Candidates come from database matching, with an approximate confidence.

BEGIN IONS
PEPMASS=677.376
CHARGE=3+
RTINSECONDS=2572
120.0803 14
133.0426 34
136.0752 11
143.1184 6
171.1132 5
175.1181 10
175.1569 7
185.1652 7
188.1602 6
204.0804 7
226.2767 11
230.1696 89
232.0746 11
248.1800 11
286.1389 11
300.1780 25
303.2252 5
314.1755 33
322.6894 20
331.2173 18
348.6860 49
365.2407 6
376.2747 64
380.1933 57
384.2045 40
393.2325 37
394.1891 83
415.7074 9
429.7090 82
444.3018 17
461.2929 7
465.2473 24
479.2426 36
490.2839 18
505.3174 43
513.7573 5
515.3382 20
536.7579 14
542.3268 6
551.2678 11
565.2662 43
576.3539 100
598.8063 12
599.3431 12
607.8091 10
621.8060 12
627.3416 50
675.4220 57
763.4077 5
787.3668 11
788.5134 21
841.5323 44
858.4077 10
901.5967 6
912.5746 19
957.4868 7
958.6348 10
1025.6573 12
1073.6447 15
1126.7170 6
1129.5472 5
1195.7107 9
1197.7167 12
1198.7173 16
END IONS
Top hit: (tmt)-YPHC(cam)AVN(deam)GLLVAEK(tmt)
Reliability: very high
Next best: none found
Mods: a TMT 6/10/11-plex tag on the N-terminus, carbamidomethylation on C4, deamidation on N7 and a TMT 6/10/11-plex tag on K14
Calculated mass: 2029.1072 Da
Bond coverage: 13 of 13
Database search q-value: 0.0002
Taxon: Homo sapiens
Measured neutral mass: 2029.106 Da
Stretches of unproven order: none
Assignments: 576.3539 = y3, 230.1696 = whole tag, 394.1891 = b4 2+, 429.7090 = b5 2+, 376.2747 = y1, 675.4220 = y4, 627.3416 = b3, 505.3174 = y2, 565.2662 = b8 2+, 393.2325 = b1, 479.2426 = b6 2+, 133.0426 = immonium C(cam), 314.1755 = b3 2+, 788.5134 = y5, 490.2839 = b2, 1073.6447 = y8, 536.7579 = b7 2+, 599.3431 = a3, 621.8060 = b9 2+, 787.3668 = b4, 286.1389 = int AVN(deam), 136.0752 = immonium Y, 232.0746 = int C(cam)A, 858.4077 = b5, 204.0804 = int C(cam)A-CO, 957.4868 = b6, 365.2407 = a1, 901.5967 = y6, 143.1184 = int AV-CO, 1129.5472 = b8, 171.1132 = int AV, 763.4077 = b12 2+

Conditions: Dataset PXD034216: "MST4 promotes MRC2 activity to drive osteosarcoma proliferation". Taxonomy: Homo sapiens. Sample conditions: strain: SaOS-2; material: osteosarcoma cells; tmt mix: MST4 overexpression and empty vector control, three replicates each. The proteins underwent trypsin digestion. Instrument: Orbitrap Fusion, HCD.